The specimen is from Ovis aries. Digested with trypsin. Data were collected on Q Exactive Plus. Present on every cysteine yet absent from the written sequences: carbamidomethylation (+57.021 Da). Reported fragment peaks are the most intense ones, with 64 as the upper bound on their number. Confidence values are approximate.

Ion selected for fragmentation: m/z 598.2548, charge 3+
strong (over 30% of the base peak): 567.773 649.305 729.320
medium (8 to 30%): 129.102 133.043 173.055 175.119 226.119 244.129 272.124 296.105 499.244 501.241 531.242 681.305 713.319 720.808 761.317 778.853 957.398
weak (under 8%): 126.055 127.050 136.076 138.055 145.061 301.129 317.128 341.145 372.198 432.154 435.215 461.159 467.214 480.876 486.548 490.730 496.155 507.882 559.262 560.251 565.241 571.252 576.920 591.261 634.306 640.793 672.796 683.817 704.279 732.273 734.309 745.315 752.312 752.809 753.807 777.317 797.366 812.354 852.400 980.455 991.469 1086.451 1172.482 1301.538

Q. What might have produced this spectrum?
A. DGVCYHQRPDENM(ox)R
How sure: 0.99
Close rivals: none

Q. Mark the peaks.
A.
175.12: y1
565.24: y4
777.32: y6
467.21: y7++
531.24: y8++
681.31: y10++
761.32: y11++
507.88: y11+++
173.06: b2
272.12: b3
432.15: b4
732.27: b6
372.20: y3-CH4SO
501.24: y4-CH4SO
713.32: y6-CH4SO
435.22: y7-CH4SO++
499.24: y8-CH4SO++
591.26: y9-NH3++
649.31: y10-CH4SO++
672.80: y10-NH3++
729.32: y11-CH4SO++
752.31: y11-H2O++
752.81: y11-NH3++
145.06: a2
244.13: a3
704.28: a6
576.92: precursor-CH4SO+++
317.13: internal GVC
461.16: internal CYH
133.04: imm(C(cam))
136.08: imm(Y)